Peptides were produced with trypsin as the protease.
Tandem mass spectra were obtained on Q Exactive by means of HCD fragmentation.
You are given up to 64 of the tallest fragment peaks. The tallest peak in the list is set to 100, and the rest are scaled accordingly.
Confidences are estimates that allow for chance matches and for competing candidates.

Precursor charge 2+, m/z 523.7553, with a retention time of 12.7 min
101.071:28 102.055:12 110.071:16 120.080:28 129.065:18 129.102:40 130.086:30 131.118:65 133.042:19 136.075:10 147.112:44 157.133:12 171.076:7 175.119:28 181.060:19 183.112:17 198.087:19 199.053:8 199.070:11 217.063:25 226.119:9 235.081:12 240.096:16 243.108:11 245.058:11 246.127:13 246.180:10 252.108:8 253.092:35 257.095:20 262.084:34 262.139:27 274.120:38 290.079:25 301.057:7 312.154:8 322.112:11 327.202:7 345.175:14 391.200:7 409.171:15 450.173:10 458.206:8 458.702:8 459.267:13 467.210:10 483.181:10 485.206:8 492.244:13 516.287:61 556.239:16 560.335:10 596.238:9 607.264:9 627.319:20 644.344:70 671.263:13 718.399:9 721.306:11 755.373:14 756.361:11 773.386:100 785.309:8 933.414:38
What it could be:
  IC[+57.0215]EQGGQVR, probability 99%
Modifications: carbamidomethylation on C2; Elemental formula: C41H71N15O15S; Precursor mass error: -1.4 ppm; Share of listed intensity explained: 39%; Backbone bonds with an ion: 6 of 8; Measured neutral mass: 1045.496 Da; Residues the ladder does not order: G6-V8
Annotated peaks:
immonium Q	101.071
immonium E	102.055
immonium C(cam)	133.042
y1+	175.119
internal QGG	243.108
a2+	246.127
b2+	274.120
y8-H2O++	458.206
y8-NH3++	458.702
y4+	459.267
y8++	467.210
y5+	516.287
y6-NH3+	627.319
y6+	644.344
y7-H2O+	755.373
y7-NH3+	756.361
y7+	773.386
y8+	933.414
Apparently also in the isolation window: M[+15.9949]NNDFM[+15.9949]DK/2 at m/z 523.70, with y1+ 147.112, b2+ 262.084, y2+ 262.139, y3+ 409.171, y4+ 556.239, y5+ 671.263, y6+ 785.309